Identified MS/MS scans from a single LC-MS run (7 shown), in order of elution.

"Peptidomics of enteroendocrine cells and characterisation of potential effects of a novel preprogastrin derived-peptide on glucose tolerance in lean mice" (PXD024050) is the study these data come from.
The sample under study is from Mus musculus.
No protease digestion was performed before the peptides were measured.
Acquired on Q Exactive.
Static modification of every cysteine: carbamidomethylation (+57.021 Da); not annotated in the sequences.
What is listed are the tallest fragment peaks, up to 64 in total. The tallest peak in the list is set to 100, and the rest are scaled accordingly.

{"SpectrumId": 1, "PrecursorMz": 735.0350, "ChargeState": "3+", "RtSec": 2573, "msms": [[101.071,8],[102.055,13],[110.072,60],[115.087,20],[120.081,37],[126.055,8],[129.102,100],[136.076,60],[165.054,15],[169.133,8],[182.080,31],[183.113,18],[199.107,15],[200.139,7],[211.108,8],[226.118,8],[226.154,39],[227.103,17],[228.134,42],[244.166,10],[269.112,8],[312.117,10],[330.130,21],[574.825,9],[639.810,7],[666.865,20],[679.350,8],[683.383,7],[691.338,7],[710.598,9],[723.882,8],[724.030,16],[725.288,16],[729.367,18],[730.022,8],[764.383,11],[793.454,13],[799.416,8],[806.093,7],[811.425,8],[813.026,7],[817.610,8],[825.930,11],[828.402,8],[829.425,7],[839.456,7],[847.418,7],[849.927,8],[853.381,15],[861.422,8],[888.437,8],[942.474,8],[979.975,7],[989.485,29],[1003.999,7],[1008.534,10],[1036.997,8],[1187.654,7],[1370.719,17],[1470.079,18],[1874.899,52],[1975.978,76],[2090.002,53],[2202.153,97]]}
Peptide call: LNTGYQRQLLYKHFDGSY [0.90]
Modifications: none
Explained intensity: 42%
Measured neutral mass: 2202.083 Da
Order not fixed by the main ion series: G4-L10, H13-G16
Fragment assignments:
1975.978  y16
110.072  imm. H
136.076  imm. Y
2090.002  y17
1874.899  y15
228.134  b2
120.081  imm. F
182.080  y1
729.367  parent-17^3+
725.288  y6
853.381  y7
101.071  imm. Q
269.112  y2
1036.997  y17-17^2+
211.108  b2-17
1187.654  b10
200.139  a2
979.975  y16-17^2+

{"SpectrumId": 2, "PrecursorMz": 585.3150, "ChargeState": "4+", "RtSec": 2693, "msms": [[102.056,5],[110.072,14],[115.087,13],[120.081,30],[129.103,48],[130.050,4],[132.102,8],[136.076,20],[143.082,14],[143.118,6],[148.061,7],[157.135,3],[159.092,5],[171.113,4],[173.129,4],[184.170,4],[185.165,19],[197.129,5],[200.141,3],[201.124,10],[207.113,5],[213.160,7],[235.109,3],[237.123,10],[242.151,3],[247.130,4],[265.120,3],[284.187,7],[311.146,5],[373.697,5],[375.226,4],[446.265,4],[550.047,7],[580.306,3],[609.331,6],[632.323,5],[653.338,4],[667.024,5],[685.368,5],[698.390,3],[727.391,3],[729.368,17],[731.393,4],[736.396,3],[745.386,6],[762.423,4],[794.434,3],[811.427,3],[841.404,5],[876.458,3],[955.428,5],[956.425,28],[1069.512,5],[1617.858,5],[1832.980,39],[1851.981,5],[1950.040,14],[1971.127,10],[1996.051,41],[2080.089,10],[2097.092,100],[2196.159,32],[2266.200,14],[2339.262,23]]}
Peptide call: AAVTYSKPRLATFWHYAKVE [0.99]
Modifications: none
Explained intensity: 61%
Measured neutral mass: 2337.231 Da
Order not fixed by the main ion series: S6-K7, P8-W14
Fragment assignments:
2097.092  y17
1996.051  y16
1832.980  y15
2196.159  y18
120.081  imm. F
136.076  imm. Y
729.368  y6-17
143.082  b2
110.072  imm. H
115.087  a2
237.123  int. TY-28
2080.089  y17-17
201.124  int. VT
148.061  y1
143.118  int. AV-28
609.331  y5
1617.858  y13
102.056  imm. E
159.092  imm. W
373.697  y6^2+
207.113  int. YA-28
173.129  int. VT-28
446.265  y4
247.130  y2
171.113  int. AV
375.226  y3
130.050  y1-18
242.151  b3
200.141  int. AK
265.120  int. TY
235.109  int. YA

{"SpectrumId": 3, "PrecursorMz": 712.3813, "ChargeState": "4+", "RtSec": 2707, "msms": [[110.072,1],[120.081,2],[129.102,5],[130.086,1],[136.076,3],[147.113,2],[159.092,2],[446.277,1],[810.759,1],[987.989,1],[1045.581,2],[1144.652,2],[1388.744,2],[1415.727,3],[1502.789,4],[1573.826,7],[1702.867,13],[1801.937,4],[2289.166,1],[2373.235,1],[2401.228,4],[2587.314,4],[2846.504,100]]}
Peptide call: RELPGRKYAPGYNAEVGDKWIWLK [0.90]
Modifications: none
Explained intensity: 94%
Measured neutral mass: 2845.496 Da
Order not fixed by the main ion series: R1-Y12, G17-I21
Fragment assignments:
2846.504  parent
1702.867  b15
1573.826  b14
129.102  y1-18
1502.789  b13
2587.314  b22
2401.228  b21
1801.937  b16
136.076  imm. Y
1045.581  y8
147.113  y1
1388.744  b12
1144.652  y9
159.092  imm. W
130.086  y1-17
2373.235  a21
446.277  y3

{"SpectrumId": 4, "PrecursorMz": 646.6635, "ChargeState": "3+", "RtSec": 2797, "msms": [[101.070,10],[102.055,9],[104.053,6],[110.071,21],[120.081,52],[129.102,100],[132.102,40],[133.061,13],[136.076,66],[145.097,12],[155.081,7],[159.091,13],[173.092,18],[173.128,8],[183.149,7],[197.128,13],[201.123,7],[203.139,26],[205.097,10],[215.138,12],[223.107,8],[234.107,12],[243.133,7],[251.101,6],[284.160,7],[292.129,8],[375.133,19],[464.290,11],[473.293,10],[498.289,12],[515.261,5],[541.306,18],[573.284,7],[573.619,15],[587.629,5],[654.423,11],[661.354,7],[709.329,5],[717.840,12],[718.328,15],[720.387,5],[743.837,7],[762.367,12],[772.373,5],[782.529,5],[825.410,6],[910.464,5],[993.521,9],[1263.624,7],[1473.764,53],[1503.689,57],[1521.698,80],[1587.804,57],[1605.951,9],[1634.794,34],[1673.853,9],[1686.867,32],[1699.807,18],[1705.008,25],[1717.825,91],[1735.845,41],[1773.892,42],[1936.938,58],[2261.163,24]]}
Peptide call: LERAAKMNDSFGGGSLTAL [0.99]
Modifications: none
Explained intensity: 38%
Measured neutral mass: 1936.969 Da
Order not fixed by the main ion series: L1-E2, R3-A5, K6-D9, S10-F11
Fragment assignments:
1717.825  b17-18
1521.698  b15
1503.689  b15-18
120.081  imm. F
1735.845  b17
132.102  y1
1634.794  b16
203.139  y2
541.306  b5
717.840  b14^2+
215.138  a2
102.055  imm. E
292.129  int. SFG
1263.624  b11
243.133  b2
104.053  imm. M
709.329  b14-17^2+
515.261  b9^2+

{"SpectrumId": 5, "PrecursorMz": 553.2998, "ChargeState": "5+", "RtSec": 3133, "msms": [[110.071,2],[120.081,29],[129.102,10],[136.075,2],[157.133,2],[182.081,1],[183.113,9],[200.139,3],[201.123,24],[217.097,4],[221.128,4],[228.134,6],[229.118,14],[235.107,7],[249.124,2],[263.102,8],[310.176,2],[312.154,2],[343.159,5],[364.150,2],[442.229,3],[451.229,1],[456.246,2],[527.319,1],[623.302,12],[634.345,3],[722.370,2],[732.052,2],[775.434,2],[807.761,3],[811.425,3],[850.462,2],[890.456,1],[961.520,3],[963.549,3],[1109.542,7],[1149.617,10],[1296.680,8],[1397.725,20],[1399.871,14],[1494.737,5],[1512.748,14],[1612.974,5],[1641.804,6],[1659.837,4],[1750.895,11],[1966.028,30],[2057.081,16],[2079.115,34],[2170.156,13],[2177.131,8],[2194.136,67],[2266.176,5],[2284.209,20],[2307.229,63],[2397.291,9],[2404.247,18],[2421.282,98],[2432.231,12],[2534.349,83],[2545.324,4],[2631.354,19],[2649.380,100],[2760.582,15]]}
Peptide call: LDLNLDLSKFRLPQPSSGRESPRH [0.90]
Modifications: none
Explained intensity: 70%
Measured neutral mass: 2761.463 Da
Order not fixed by the main ion series: S8-K9, F10-Q14, P15-H24
Fragment assignments:
2649.380  y23
2421.282  y21
2534.349  y22
2194.136  y19
2307.229  y20
2079.115  y18
1966.028  y17
120.081  imm. F
201.123  a2
2631.354  y23-18
2404.247  y21-17
229.118  b2
1750.895  y15
2177.131  y19-17
1109.542  y10
228.134  int. LN
343.159  int. DLN
200.139  int. LN-28
807.761  y21^3+
732.052  y19^3+
456.246  b4
110.071  imm. H

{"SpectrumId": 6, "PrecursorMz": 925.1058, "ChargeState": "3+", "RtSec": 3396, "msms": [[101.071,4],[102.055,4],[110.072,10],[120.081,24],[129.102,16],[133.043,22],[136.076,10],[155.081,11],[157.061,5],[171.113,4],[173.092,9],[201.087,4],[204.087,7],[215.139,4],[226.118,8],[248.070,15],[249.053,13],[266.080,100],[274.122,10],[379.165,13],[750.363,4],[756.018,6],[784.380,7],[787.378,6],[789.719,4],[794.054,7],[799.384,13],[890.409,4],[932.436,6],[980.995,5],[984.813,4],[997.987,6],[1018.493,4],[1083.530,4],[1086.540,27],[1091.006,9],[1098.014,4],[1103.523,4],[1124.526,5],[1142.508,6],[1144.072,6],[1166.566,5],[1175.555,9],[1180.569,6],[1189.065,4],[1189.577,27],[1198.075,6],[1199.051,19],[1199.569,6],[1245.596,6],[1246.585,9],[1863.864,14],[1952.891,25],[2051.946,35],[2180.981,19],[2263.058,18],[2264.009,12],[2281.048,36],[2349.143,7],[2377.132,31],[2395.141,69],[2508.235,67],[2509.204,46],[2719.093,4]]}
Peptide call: EASNCFTIRHFENKFAVETLICS [0.90]
Modifications: only the fixed ones
Explained intensity: 59%
Measured neutral mass: 2772.296 Da
Order not fixed by the main ion series: E1-A2, S3-A16, T19-L20, C22-S23
Fragment assignments:
266.080  y2
2395.141  b20
2508.235  b21
2051.946  b17
2377.132  b20-18
1189.577  b20-17^2+
1952.891  b16
120.081  imm. F
133.043  imm. C(cam)
2180.981  b18
248.070  y2-18
1863.864  b15-18
379.165  y3
274.122  int. IC
110.072  imm. H
173.092  a2
1091.006  b18^2+
932.436  b15-18^2+
1198.075  b20^2+
1245.596  b21-18^2+
1189.065  b20-18^2+
215.139  int. TI
171.113  int. AV
102.055  a1
201.087  b2

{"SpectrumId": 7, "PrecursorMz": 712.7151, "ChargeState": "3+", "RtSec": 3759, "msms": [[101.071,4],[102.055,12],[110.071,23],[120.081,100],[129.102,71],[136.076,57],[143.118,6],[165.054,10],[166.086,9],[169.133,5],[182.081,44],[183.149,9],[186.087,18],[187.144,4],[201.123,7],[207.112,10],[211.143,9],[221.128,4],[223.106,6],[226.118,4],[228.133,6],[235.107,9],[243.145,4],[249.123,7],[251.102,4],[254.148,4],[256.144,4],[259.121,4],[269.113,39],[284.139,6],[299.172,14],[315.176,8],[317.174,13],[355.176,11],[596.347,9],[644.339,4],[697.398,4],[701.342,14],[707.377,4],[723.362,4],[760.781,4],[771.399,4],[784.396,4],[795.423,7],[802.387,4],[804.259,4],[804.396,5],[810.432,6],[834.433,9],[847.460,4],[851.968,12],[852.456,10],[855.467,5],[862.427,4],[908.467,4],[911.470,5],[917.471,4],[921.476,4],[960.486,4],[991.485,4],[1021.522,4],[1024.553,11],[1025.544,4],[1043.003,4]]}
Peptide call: NAINKCPLLKPWALTFSY [0.90]
Modifications: only the fixed ones
Explained intensity: 57%
Measured neutral mass: 2135.123 Da
Order not fixed by the main ion series: N1-A2, N4-C6, P7-L8, K10-F16
Fragment assignments:
120.081  imm. F
136.076  imm. Y
182.081  y1
269.113  y2
186.087  b2
299.172  b3
701.342  b6
851.968  b15-18^2+
1024.553  b9
355.176  int. PWA
207.112  int. FS-28
852.456  b15-17^2+
235.107  int. FS
183.149  int. PL-28
211.143  int. PL
249.123  int. TF
228.133  int. IN
284.139  int. PW
911.470  b8
221.128  int. TF-28
256.144  int. PW-28
251.102  y2-18
243.145  int. NK